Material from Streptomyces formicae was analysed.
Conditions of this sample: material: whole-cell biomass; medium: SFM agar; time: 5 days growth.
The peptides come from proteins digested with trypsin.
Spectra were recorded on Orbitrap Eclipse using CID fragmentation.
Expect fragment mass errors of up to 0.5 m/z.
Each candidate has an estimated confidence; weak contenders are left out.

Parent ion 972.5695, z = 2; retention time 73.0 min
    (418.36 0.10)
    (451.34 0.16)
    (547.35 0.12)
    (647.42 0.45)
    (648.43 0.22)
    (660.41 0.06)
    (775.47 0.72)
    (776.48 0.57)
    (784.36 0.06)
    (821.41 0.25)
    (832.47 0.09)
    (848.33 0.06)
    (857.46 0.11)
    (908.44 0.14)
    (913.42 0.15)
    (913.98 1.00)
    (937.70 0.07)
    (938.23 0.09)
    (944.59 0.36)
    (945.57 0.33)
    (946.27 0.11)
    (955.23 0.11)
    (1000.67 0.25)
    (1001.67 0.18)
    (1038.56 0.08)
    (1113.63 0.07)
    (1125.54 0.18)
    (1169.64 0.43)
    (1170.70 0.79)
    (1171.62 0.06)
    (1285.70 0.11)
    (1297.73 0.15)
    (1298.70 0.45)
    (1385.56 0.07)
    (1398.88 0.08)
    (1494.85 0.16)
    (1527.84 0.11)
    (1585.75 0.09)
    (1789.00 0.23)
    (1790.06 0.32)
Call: [+304.2071]-LELDGPAPAEPVK[+304.2071] - very strong, 99%
Calculated mass: 1943.1225 Da; Bond coverage: 8 of 12; Source protein: Ig-like domain repeat protein (KY5_5117, A0A291QFC0); Residues: 424-436; Protein's organism: Streptomyces formicae; Observed mass: 1943.124 Da
Assignments: y1 = 451.34 | y3 = 647.42 | y6 = 944.59 | y9 = 1169.64 | b1 = 418.36 | b2 = 547.35 | b3 = 660.41 | b4 = 775.47 | b5 = 832.47 | b7 = 1000.67 | b10 = 1297.73 | y3 M+1 = 648.43 | b7 M+1 = 1001.67